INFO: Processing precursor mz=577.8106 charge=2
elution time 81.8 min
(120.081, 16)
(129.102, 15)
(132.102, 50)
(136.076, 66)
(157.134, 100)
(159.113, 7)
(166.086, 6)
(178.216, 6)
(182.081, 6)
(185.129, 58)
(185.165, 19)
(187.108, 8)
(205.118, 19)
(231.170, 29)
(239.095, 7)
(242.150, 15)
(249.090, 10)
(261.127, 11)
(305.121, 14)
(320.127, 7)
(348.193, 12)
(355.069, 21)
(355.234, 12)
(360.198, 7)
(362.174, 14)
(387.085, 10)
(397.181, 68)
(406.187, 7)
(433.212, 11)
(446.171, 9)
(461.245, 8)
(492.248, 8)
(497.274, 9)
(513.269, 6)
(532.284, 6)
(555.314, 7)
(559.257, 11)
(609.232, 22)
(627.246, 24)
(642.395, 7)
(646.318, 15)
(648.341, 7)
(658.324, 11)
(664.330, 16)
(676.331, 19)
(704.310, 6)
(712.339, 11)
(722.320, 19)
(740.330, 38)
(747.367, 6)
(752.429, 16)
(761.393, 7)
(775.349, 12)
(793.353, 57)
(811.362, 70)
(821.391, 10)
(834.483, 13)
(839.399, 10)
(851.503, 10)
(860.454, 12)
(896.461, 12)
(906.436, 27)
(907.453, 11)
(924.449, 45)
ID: ALYGSATM(+15.99)LVL
ID confidence: confident, 99%
Also possible: none
Mods: oxidation on M8
Molecular formula: C52H87N11O16S
Explained intensity: 54%
Backbone bonds with an ion: 7 of 10
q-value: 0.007
Protein match: Fructose-1,6-bisphosphatase 1 (FBP1, P09467)
Residues: 166-176
Residues whose order the peaks leave open: A1-L2, G4-S5, A6-T7
Interpreted peaks:
132.102: y1
231.170: y2
185.129: b2
348.193: b3
492.248: b5
664.330: b7
811.362: b8
924.449: b9
646.318: b7-H2O
747.367: b8-CH4SO
793.353: b8-H2O
860.454: b9-CH4SO
906.436: b9-H2O
157.134: a2
896.461: a9
249.090: int TM(+15.99)
261.127: int M(+15.99)L
320.127: int ATM(+15.99)
360.198: int M(+15.99)LV
362.174: int TM(+15.99)L
433.212: int ATM(+15.99)L
461.245: int TM(+15.99)LV
136.076: imm. Y

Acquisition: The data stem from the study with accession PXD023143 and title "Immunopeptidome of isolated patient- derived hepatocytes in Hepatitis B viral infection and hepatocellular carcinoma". The sample analysed here came from Homo sapiens. Experimental condition: extract: HLA-I bound peptides (immunoprecipitation). No enzymatic digestion preceded the measurement of these peptides. Mass spectrometer Orbitrap Fusion Lumos, fragmentation HCD.